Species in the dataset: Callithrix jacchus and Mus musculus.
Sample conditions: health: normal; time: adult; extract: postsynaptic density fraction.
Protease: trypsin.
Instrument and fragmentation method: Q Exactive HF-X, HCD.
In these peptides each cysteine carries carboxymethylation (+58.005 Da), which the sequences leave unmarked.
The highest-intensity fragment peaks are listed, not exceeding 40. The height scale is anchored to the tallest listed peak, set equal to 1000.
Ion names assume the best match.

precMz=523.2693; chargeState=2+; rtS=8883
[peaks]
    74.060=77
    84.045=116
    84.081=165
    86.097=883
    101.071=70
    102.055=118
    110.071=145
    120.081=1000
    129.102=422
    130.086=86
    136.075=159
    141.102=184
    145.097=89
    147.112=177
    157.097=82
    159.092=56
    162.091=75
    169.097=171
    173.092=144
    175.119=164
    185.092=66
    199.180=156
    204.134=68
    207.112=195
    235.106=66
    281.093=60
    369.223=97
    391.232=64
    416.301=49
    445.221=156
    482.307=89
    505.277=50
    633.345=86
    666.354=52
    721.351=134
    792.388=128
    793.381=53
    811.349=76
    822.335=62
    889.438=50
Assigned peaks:
- 147.112: y1 +K
- 391.232: y3 +PF
- 505.277: y4 +N
- 721.351: y6 +SE
- 792.388: y7 +A
- 889.438: y8 +P
- 445.221: y8++
- 157.097: b2 +GV
- 130.086: y1-NH3
- 129.102: a2
- 84.045: immonium E-H2O
- 84.081: immonium K-NH3
- 102.055: immonium E
- 120.081: immonium F
Interpretation: GVPASENPFK, probability 99%
Chemical formula: C47H72N12O15 | Calculated monoisotopic mass: 1044.5240 Da | Precursor mass error: +0.0 ppm | Share of listed intensity explained: 45% | Backbone bonds with an ion: 6 of 9 | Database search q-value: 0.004 | Observed mass: 1044.524 Da | Termini: one end was not made by the enzyme